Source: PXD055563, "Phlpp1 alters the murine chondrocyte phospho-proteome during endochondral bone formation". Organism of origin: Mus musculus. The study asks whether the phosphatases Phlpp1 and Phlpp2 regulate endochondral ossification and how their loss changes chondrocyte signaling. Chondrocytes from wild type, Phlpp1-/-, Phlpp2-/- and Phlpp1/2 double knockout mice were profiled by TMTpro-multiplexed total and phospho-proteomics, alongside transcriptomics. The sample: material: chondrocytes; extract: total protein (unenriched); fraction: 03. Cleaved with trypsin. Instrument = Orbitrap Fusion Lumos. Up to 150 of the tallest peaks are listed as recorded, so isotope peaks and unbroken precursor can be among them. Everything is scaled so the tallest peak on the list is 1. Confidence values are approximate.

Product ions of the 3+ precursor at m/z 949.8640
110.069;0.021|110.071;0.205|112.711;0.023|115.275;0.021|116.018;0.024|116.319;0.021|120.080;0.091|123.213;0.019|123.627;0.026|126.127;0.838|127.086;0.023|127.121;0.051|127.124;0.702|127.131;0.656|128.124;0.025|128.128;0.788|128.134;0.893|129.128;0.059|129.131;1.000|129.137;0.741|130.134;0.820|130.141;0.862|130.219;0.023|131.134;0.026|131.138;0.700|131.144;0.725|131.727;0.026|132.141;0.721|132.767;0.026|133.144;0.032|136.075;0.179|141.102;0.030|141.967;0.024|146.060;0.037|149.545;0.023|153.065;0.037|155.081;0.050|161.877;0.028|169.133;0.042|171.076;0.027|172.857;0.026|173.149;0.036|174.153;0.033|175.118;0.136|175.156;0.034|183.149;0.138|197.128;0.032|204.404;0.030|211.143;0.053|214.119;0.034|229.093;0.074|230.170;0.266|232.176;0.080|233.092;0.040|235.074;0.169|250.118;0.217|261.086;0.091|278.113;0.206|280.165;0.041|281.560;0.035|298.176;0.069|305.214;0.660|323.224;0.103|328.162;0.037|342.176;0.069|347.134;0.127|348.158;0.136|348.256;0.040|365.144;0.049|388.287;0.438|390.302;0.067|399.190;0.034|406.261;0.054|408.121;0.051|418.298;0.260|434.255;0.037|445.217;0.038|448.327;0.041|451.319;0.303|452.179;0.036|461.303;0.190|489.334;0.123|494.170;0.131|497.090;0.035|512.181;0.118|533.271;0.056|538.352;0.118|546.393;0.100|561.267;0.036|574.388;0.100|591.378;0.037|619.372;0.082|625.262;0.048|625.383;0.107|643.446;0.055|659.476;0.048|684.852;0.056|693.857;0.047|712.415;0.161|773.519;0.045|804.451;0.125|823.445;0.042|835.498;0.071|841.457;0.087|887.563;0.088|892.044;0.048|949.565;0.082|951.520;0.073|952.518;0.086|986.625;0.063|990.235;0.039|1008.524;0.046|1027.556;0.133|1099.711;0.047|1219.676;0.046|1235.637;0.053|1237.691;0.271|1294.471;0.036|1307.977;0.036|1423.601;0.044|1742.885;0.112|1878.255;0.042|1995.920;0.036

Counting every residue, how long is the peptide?
It has 20 residues.

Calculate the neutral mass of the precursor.
Taking the proton mass 1.00728 off the m/z and then multiplying by 3 gives 2846.570 Da.

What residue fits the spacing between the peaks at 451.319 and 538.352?
The interval measures 87.033 and matches serine (S), residue mass 87.032.

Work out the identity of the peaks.
y1 (451.319), y2 (538.352), y3 (625.383), y4 (712.415), y5 (841.457), y7 (1027.556), y9 (1237.691), y10++ (835.498), y11++ (892.044), b2 (278.113), b3 (365.144), b4 (512.181), b5 (625.262), y5-H2O (823.445), y9-H2O (1219.676), b2-NH3 (261.086), b3-H2O (347.134), b4-H2O (494.170), b5-CH4SO (561.267), a2 (250.118), internal PIS-H2O (280.165), internal PIS (298.176), internal VNN (328.162), internal NNL (342.176), internal SM[Oxidation]I (348.158), internal LK[TMTpro]P (643.446), internal LLK[TMTpro] (659.476), internal NLLK[TMTpro] (773.519), immonium Y (136.075), whole tag (305.214), tag reporter (126.127), tag reporter (127.121), tag reporter (127.124), tag reporter (127.131), tag reporter (128.124), tag reporter (128.128), tag reporter (128.134), tag reporter (129.128), tag reporter (129.131), tag reporter (129.137), tag reporter (130.134), tag reporter (130.141), tag reporter (131.134), tag reporter (131.138), tag reporter (131.144), tag reporter (132.141), tag reporter (133.144)

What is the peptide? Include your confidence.
* NYSM[Oxidation]IVNNLLK[TMTpro]PISVESSSK[TMTpro] | 0.99

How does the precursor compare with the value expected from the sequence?
Against the calculated m/z of 949.8642, the error is -0.2 ppm.

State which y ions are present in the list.
y1, y2, y3, y4, y5, y7, y9, y10 and y11.